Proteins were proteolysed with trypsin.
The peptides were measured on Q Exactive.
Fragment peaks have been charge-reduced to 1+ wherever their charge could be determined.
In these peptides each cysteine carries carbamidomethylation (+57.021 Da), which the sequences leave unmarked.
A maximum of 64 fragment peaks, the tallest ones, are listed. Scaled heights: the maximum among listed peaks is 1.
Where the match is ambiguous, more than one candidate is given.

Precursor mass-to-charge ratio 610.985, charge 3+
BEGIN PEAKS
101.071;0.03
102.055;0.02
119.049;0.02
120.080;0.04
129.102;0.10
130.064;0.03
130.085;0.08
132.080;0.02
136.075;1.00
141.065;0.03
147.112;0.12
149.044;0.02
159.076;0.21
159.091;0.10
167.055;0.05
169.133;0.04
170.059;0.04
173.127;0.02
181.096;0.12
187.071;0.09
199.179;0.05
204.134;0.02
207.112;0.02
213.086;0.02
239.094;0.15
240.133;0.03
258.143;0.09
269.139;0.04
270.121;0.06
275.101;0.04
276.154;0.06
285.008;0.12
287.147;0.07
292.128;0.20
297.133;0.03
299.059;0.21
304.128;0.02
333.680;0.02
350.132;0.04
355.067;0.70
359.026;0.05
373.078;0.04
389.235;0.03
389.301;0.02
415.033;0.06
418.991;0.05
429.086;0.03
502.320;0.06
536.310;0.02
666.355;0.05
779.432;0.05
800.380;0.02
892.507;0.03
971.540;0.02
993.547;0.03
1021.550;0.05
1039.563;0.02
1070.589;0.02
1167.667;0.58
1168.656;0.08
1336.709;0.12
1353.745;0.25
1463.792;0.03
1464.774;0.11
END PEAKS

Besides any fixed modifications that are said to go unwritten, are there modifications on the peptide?
None to report.

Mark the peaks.
147.112	y1 +K
276.154	y2 +E
389.235	y3 +L
502.320	y4 +I
971.540	y8
1167.667	y10 +PV
1353.745	y11 +W
187.071	b2 +DA
350.132	b3 +Y
129.102	y1-H2O
130.085	y1-NH3
258.143	y2-H2O
1336.709	y11-NH3
1463.792	y12-H2O
1464.774	y12-NH3
159.076	a2
213.086	PD internal
292.128	YQ internal
666.355	PVTRPD internal
101.071	imm Q
102.055	imm E
136.075	imm Y
159.091	imm W

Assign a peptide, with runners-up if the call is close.
DAYQWPVTRPDILEK
Match confidence: 0.99
Not ruled out: none found

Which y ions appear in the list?
y1, y2, y3, y4, y8, y10 and y11.

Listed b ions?
b2 and b3.